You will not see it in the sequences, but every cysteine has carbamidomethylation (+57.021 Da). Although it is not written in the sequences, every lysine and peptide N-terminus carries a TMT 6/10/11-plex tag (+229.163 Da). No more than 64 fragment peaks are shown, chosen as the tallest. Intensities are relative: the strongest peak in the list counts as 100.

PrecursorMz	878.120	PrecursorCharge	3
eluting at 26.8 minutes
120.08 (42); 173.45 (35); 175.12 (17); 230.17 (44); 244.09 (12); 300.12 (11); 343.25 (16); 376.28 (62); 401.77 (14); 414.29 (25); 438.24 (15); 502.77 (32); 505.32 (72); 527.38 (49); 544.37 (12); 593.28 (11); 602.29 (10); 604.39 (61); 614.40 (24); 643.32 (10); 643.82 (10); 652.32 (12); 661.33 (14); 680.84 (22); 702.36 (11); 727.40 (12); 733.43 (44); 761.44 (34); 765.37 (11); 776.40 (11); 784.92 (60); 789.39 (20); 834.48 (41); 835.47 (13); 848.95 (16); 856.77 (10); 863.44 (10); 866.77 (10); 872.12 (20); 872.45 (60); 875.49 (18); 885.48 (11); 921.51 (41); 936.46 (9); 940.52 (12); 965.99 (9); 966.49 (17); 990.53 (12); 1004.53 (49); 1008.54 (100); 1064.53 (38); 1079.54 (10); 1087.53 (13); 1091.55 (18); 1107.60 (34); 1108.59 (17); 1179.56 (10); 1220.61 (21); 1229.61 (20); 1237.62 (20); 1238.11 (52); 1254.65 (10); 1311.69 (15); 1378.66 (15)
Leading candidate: IAISM[Oxidation]NESETGFVSSTEVEK
Probability: 99%
Alternatives: none found
PTMs: oxidation on M5
Monoisotopic mass: 2631.3355 Da
Measured neutral mass: 2631.338 Da
Order taken from the database: none
Labelled peaks:
mz,ion
376.28,y1
505.32,y2
604.39,y3
733.43,y4
834.48,y5
921.51,y6
1008.54,y7
1107.60,y8
1311.69,y10
936.46,y15(2+)
343.25,b1
414.29,b2
527.38,b3
614.40,b4
761.44,b5
875.49,b6
1004.53,b7
1091.55,b8
1220.61,b9
1378.66,b11
990.53,y7-H2O
872.12,precursor-H2O(3+)
872.45,precursor-NH3(3+)
244.09,int NE
120.08,immonium F
230.17,tag ion

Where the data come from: The material is from Arabidopsis thaliana. Conditions of this sample: material: seedling. The proteins were cleaved with trypsin. Fragmentation: HCD; instrument: Q Exactive.